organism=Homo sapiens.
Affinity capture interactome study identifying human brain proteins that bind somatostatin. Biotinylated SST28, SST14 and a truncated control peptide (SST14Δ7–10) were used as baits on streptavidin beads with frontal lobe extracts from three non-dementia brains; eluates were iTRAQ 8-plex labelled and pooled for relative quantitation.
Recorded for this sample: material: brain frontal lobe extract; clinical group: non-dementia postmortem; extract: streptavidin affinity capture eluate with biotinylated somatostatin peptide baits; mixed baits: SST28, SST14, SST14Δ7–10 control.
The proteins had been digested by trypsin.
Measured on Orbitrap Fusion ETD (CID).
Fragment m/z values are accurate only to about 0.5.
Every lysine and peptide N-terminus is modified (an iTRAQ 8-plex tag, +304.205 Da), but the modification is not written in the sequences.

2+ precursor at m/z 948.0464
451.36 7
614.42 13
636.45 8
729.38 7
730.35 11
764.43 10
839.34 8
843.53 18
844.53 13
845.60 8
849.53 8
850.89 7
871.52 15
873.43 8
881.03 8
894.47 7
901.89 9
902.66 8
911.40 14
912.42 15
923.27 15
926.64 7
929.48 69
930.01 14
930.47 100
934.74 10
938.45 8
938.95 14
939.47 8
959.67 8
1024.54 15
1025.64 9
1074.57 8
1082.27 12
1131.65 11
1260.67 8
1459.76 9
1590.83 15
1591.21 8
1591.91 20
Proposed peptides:
1. MSIQFLGTVYK (confidence 99%)
Modifications: only the fixed ones
Calculated mass: 1894.0848 Da
Error: -3.4 ppm
Protein's organism: Homo sapiens
Precursor neutral mass: 1894.078 Da
Cleavage: one end was not made by the enzyme
Order taken from the database: S2-I3, G7-V9
Fragment matches:
mz,ion
451.36,y1
614.42,y2
871.52,y5
1131.65,y7
1459.76,y10
730.35,y10++
636.45,b3
764.43,b4
911.40,b5
1024.54,b6
894.47,b5-NH3
938.95,precursor-H2O++
1025.64,b6 isotope